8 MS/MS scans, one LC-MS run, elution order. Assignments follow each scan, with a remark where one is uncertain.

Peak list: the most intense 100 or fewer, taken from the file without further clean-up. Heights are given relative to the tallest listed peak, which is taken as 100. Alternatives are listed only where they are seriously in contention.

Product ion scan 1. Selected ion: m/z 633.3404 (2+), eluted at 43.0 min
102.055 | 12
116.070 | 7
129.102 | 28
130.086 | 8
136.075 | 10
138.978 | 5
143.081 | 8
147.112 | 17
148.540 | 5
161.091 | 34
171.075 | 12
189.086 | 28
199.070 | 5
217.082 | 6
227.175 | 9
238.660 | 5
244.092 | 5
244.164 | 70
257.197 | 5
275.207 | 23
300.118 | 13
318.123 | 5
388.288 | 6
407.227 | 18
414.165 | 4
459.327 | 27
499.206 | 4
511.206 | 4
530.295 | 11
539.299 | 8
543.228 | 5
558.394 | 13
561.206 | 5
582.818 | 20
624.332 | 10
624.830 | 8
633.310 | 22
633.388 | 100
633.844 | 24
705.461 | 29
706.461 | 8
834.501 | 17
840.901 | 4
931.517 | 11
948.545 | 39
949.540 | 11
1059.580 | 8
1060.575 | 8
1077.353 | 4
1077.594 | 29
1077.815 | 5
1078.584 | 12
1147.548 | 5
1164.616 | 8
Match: TSENEFVALKK
How sure: 0.99
Close rivals: none in contention
Mods: none
Formula: C56H92N14O19
Explained intensity: 60%
Peak identities: 948.545 y8, 161.091 a2, 1077.594 y9, 705.461 y6, 129.102 y1-H2O, 189.086 b2, 459.327 y4, 275.207 y2, 582.818 y10^2, 147.112 y1, 834.501 y7, 300.118 b3-H2O, 558.394 y5, 102.055 immonium E, 171.075 b2-H2O, 530.295 y9-H2O^2, 931.517 y8-NH3, 949.540 y8 13C, 624.332 precursor-H2O^2, 539.299 y9^2, 130.086 y1-NH3, 1164.616 y10, 1059.580 y9-H2O, 1060.575 y9-H2O 13C, 706.461 y6 13C, 624.830 precursor-H2O^2 13C, 217.082 int(SE), 388.288 y3, 244.092 int(EN), 561.206 b5, 199.070 int(SE-H2O), 318.123 b3, 257.197 y2-H2O, 414.165 b4-H2O

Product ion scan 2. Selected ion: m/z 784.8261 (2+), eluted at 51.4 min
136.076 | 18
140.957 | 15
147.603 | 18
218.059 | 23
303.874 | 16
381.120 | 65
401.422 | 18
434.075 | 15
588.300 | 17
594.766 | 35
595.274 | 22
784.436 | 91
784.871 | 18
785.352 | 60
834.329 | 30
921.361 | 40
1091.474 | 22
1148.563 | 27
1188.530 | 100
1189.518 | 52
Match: C[Carbamidomethyl]GYPGISPEDC[Carbamidomethyl]ASR
How sure: 0.90
Close rivals: none in contention
Mods: carbamidomethylation on C1 and carbamidomethylation on C11
Formula: C63H97N19O24S2
Explained intensity: 48%
Peak identities: 1188.530 y11, 381.120 b3, 921.361 y8, 594.766 y11^2, 834.329 y7, 218.059 b2, 1091.474 y10, 136.076 immonium Y

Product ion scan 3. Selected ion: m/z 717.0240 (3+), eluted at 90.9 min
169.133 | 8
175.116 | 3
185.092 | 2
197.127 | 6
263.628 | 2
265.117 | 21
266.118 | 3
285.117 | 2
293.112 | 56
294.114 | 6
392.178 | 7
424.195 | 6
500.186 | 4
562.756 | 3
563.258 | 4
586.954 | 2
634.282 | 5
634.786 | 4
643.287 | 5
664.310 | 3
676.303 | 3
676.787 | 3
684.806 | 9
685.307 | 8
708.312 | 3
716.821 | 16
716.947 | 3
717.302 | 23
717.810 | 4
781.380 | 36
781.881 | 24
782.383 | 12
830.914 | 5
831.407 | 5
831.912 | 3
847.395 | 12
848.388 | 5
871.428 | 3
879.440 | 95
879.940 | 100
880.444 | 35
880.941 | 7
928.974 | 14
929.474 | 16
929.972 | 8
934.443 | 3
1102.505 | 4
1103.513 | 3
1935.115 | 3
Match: no peptide assigned

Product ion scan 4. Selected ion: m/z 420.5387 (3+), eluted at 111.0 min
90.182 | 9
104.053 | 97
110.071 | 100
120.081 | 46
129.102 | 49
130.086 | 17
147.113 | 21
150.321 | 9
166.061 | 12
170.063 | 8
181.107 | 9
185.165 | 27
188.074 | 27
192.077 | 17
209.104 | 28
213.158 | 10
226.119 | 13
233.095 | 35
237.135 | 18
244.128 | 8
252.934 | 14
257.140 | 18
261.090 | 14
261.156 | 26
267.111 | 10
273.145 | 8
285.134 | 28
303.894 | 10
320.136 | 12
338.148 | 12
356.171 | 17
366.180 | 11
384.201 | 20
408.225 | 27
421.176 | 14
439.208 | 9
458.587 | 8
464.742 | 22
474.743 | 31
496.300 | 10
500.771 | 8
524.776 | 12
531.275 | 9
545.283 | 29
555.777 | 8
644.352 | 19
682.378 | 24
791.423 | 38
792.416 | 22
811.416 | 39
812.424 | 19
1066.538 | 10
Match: MEAHFVHFNK
How sure: 0.99
Close rivals: none in contention
Mods: none
Formula: C58H82N16O14S
Explained intensity: 66%
Peak identities: 110.071 immonium H, 104.053 immonium M, 129.102 y1-H2O, 120.081 immonium F, 791.423 y6, 233.095 a2, 545.283 y4, 209.104 int(AH), 285.134 int(HF), 408.225 y3, 261.156 y2, 464.742 y7^2, 147.113 y1, 384.201 int(HFV), 644.352 y5, 237.135 int(VH), 257.140 int(HF-CO), 356.171 int(AHF), 130.086 y1-NH3, 261.090 b2, 320.136 int(EAH-H2O), 338.148 int(EAH), 181.107 int(AH-CO), 531.275 int(FVHF), 273.145 y4^2, 244.128 y2-NH3, 555.777 y9-H2O^2

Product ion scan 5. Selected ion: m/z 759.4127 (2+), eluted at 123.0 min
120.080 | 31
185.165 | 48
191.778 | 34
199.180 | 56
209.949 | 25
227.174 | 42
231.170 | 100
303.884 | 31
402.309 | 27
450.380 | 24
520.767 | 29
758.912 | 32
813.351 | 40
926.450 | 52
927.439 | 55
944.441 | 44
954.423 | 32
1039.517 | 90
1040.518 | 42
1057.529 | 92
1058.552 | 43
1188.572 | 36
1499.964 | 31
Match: LISELDDGTLMVLV
How sure: 0.90
Close rivals: none in contention
Mods: none
Formula: C67H116N14O23S
Explained intensity: 54%
Peak identities: 231.170 y2, 1057.529 b10, 1039.517 b10-H2O, 199.180 a2, 926.450 b9-H2O, 944.441 b9, 227.174 b2, 1040.518 b10-H2O 13C, 1188.572 b11

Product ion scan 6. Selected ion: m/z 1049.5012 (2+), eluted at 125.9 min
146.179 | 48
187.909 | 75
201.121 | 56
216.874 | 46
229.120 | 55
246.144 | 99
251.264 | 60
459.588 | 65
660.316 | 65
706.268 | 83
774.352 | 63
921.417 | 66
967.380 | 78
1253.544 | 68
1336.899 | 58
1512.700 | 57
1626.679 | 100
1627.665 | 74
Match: IGM[Oxidation]VGWNFGQFEEDILNI
How sure: 0.90
Close rivals: none in contention
Mods: oxidation on M3
Formula: C96H140N22O29S
Explained intensity: 37%
Peak identities: 1626.679 b14, 246.144 y2, 921.417 b8, 660.316 b6, 774.352 b7, 229.120 y2-NH3

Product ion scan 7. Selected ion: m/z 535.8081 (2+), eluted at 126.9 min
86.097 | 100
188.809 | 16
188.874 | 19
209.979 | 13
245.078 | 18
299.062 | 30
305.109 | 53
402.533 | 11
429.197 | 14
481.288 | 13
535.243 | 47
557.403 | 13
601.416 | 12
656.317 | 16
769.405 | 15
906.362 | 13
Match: DEALVQLLLG
How sure: 0.75
Close rivals: none in contention
Peak identities: 86.097 immonium L/I, 245.078 b2, 656.317 b6, 769.405 b7, 429.197 b4

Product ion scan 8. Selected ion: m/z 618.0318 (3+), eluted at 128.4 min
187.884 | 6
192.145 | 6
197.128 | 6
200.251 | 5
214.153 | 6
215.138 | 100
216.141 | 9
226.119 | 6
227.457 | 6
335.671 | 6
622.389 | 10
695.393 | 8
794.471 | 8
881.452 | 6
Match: QLSIVVTALEGAAATLVPV
How sure: 0.60
Close rivals: none in contention
Peak identities: 215.138 y2, 622.389 b6-H2O, 216.141 y2 13C, 794.471 b8-H2O, 197.128 y2-H2O, 214.153 a2

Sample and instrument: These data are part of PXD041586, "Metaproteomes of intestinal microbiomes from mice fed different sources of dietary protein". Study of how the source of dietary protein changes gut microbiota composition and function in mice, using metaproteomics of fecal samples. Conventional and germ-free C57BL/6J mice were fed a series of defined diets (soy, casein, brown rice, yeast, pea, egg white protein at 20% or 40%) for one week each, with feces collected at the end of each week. enzyme=trypsin. Instrument: Q Exactive HF (fragmentation by HCD).